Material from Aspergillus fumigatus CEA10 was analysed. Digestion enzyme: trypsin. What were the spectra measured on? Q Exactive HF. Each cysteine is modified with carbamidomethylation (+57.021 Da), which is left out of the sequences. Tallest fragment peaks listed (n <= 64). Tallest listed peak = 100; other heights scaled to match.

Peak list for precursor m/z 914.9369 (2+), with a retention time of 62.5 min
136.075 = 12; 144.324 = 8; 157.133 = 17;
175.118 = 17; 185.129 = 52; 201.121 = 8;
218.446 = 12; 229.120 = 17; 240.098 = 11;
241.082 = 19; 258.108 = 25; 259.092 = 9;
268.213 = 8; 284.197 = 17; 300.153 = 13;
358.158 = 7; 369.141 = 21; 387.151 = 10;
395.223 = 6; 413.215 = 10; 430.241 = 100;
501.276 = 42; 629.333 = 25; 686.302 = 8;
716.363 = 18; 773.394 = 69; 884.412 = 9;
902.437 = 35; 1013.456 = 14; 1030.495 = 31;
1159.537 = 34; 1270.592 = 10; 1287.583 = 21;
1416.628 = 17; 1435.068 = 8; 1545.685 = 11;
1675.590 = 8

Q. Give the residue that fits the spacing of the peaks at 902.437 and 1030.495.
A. The peaks are 128.058 apart, matching glutamine (Q) with residue mass 128.059.

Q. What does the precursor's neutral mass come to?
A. Mass (neutral) 1827.859 Da, computed as (m/z − 1.00728) × 2.

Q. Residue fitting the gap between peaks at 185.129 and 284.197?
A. The spacing comes out at 99.068. That corresponds to valine (V), residue mass 99.068.

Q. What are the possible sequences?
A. IAVEEQEQEGSGAAPSAR
Confidence: firm
Other contenders: -

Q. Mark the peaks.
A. 157.133 is a(2); 175.118 is y(1); 185.129 is b(2); 201.121 is internal VE-28; 229.120 is internal VE; 240.098 is internal EQ-18; 241.082 is internal EE-18; 258.108 is internal EQ; 259.092 is internal EE; 284.197 is b(3); 300.153 is internal AVE; 358.158 is internal VEE; 369.141 is internal EEQ-18; 387.151 is internal EEQ; 395.223 is b(4)-18; 413.215 is y(4)-17; 430.241 is y(4); 501.276 is y(5); 629.333 is y(7); 716.363 is y(8); 773.394 is y(9); 884.412 is y(10)-18; 902.437 is y(10); 1013.456 is y(11)-17; 1030.495 is y(11); 1159.537 is y(12); 1287.583 is y(13); 1416.628 is y(14); 1545.685 is y(15)

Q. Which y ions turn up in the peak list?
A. y1, y4, y5, y7, y8, y9, y10, y11, y12, y13, y14 and y15.

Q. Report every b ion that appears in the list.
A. b2 and b3.

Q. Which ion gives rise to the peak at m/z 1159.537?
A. m/z 1159.537, ion y(12), the last 12 residues (EQEGSGAAPSAR), charge 1+.